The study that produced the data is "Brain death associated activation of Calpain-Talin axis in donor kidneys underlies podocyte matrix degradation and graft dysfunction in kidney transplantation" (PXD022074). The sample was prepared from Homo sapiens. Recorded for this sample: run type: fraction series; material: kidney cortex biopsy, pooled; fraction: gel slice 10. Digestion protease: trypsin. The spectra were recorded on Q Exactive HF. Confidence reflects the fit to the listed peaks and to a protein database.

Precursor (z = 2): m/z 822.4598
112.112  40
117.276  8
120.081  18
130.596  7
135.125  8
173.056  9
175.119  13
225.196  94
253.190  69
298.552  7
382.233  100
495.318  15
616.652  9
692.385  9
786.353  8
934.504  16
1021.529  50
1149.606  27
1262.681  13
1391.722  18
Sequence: [Delta:H(2)C(2)]-LLELQSIGTNNFLR [speculative, 35%]
Observed mass: 1642.905 Da
Peak labels:
112.112  40 "a1"
117.276  8 "unknown"
120.081  18 "immonium F"
130.596  7 "unknown"
135.125  8 "unknown"
173.056  9 "unknown"
175.119  13 "y1"
225.196  94 "a2"
253.190  69 "b2"
298.552  7 "unknown"
382.233  100 "b3"
495.318  15 "b4"
616.652  9 "unknown"
692.385  9 "b6-H2O"
786.353  8 "unknown"
934.504  16 "y8"
1021.529  50 "y9"
1149.606  27 "y10"
1262.681  13 "y11"
1391.722  18 "y12"